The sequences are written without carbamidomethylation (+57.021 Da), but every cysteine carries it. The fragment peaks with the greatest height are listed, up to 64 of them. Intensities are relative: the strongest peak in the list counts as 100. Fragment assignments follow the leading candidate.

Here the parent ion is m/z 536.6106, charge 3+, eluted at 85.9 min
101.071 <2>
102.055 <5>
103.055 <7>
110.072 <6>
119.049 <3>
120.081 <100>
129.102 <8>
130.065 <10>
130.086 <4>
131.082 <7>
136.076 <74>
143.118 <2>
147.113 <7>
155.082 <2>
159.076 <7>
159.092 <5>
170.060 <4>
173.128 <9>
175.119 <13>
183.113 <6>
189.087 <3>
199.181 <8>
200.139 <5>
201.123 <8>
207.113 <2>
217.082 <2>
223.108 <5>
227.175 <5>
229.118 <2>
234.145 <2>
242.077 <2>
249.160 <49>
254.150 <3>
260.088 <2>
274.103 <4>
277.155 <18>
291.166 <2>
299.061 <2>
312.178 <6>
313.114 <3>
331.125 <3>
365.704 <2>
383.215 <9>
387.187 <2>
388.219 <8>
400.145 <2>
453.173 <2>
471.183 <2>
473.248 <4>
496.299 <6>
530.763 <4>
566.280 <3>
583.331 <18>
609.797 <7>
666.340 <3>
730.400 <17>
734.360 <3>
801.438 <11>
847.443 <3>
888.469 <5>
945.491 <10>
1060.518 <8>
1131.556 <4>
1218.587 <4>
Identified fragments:
mz,ion
110.072,imm. H
120.081,imm. F
131.082,int(SA-CO)
136.076,imm. Y
159.076,int(SA)
173.128,int(LS-CO)
175.119,y1
183.113,int(LS-H2O)
199.181,int(LL-CO)
201.123,int(LS)
227.175,int(LL)
242.077,int(DGS-H2O)
249.160,a2
260.088,int(DGS)
274.103,int(SAD)
277.155,b2
312.178,y2
331.125,int(SADG)
365.704,y6²⁺
383.215,y3
387.187,int(LSAD)
473.248,y9²⁺
496.299,y4
530.763,y10²⁺
566.280,y11²⁺
583.331,y5
609.797,y12²⁺
666.340,y13²⁺
730.400,y6
801.438,y7
888.469,y8
945.491,y9
1060.518,y10
1131.556,y11
1218.587,y12
Call: YLLSADGSAFSLAHR
Chance of being right: 99%
Mods: none; Chemical formula: C72H110N20O22; Precursor error: -0.2 ppm; Matched intensity: 80%; Cleavages seen: 13 of 14; Source protein: 1-phosphatidylinositol 4,5-bisphosphate phosphodiesterase delta-1 (PLCD1, P51178); Location: 278-292; Protein's organism: Homo sapiens

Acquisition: The sample derives from Homo sapiens. Recorded for this sample: material: saliva; clinical group: healthy; fraction: 2. MS/MS fragmentation: HCD.